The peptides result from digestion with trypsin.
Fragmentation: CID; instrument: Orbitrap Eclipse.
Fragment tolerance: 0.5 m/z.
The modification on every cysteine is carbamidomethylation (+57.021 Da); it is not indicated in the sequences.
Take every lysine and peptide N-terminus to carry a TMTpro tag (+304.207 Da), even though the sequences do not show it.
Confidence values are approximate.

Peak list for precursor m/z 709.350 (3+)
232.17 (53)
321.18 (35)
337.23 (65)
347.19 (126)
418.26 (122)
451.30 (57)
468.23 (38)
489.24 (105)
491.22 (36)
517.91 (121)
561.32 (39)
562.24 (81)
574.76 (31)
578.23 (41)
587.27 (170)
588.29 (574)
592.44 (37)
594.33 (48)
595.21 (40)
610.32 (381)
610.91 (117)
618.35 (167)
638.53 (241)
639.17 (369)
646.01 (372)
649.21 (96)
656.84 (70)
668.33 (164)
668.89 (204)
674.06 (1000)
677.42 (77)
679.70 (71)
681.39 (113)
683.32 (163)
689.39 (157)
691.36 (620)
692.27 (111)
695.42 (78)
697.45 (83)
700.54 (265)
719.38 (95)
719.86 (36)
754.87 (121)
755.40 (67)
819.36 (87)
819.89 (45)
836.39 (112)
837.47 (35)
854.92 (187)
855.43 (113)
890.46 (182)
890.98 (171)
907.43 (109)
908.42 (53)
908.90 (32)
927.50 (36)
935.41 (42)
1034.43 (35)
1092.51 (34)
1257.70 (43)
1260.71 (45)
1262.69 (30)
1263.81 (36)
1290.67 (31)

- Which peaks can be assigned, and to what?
  588.29 [b3-18], 610.32 [b9(2+)], 646.01 [b10(2+)], 854.92 [b14(2+)], 890.46 [b15(2+) or y9-17], 618.35 [y6], 689.39 [y7], 347.19 [y3], 418.26 [y4], 754.87 [b12(2+)], 517.91 [b7(2+)], 836.39 [y8], 907.43 [y9], 489.24 [y5], 719.38 [b11(2+)], 819.36 [y8-17 or b13(2+)], 677.42 [b4], 232.17 [y2], 908.42 [y9 M+1], 935.41 [b6], 1034.43 [b7], 837.47 [y8 M+1], 1092.51 [y11], 1290.67 [b10]

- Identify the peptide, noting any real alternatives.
  EATAEEVNAAFAEAADGR, 99%

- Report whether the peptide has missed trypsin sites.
  None.

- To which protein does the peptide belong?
  NAD-dependent glyceraldehyde-3-phosphate dehydrogenase (KY5_7208, A0A291QL37), residues 254 to 271.

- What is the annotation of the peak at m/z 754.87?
  m/z 754.87 corresponds to b12(2+), i.e. the first 12 residues (EATAEEVNAAFA), charge 2+.

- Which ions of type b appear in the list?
  b4, b6, b7, b9, b10, b11, b12 and b14.